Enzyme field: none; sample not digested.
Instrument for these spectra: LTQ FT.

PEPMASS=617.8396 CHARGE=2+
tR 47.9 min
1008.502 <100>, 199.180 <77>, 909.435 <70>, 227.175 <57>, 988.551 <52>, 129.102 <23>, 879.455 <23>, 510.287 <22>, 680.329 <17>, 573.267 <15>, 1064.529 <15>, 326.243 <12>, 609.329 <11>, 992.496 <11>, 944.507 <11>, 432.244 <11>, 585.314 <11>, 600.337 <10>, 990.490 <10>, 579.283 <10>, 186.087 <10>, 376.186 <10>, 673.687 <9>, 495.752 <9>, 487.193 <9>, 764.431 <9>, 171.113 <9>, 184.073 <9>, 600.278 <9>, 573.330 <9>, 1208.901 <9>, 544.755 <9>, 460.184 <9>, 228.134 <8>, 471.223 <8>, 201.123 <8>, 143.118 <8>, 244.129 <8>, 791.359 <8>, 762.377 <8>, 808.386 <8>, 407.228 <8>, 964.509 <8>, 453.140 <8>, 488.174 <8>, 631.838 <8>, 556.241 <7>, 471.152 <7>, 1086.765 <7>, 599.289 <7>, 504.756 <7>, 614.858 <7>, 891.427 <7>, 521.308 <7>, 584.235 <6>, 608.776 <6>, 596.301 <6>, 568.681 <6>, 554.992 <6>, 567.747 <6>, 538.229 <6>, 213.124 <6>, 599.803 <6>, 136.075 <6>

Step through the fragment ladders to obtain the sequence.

The 2+ precursor ion, m/z 617.8396, has neutral mass 1233.665 Da.

Stepping through the y ions from the C-terminus, beginning from water plus a proton (19.018):
y(n) 432.244: +413.226 = residues not identified by this step
y(n) 579.283: +147.039 = M(+15.99)
y(n) 680.329: +101.046 = T
y(n) 808.386: +128.057 = Q
y(n) 909.435: +101.049 = T
y(n) 1008.502: +99.067 = V
The last y ion falls 226.17 short of MH+, which corresponds to a mass that would fit L/I + L/I

Beginning at a proton (1.007), read the b ions from the N-terminus:
b2 227.175: +226.168 = a mass that would fit L/I + L/I
b3 326.243: +99.068 = V
b(n) 988.551: +662.308 = residues not identified by this step
Step from the final b ion to the whole peptide (MH+ - H2O): 228.11 = possibly D + L/I, or E + V, or M + P

b 988.551 plus y 432.244 differs from the neutral mass plus two protons by 185.12 = possibly G + K

Reading, N- to C-terminus: {226.168}VTQTM[Oxidation]{185.12}{228.11} (unresolved stretches are given as masses).

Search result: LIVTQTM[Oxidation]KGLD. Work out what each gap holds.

LI accounts for the 226.168 gap (calc. 226.168).
KG accounts for the 185.12 gap (calc. 185.116).
LD accounts for the 228.11 gap (calc. 228.111).
Its calculated mass is 1233.664 Da, and the precursor gives 1233.665.

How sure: 99%
Interpreted peaks: 432.24 [y4]; 579.28 [y5]; 680.33 [y6]; 808.39 [y7]; 909.44 [y8]; 1008.50 [y9]; 504.76 [y9²⁺]; 227.18 [b2]; 326.24 [b3]; 988.55 [b9]; 791.36 [y7-NH3]; 891.43 [y8-H2O]; 944.51 [y9-CH4SO]; 990.49 [y9-H2O]; 495.75 [y9-H2O²⁺]; 199.18 [a2]; 609.33 [precursor-NH3²⁺]; 201.12 [int. VT]
Likely also present: VAGQDGSVVQFK [z=2] - 171.11 [b2]; 228.13 [b3]; 471.22 [b5]; 521.31 [y4]; 764.43 [y7]; 879.46 [y8]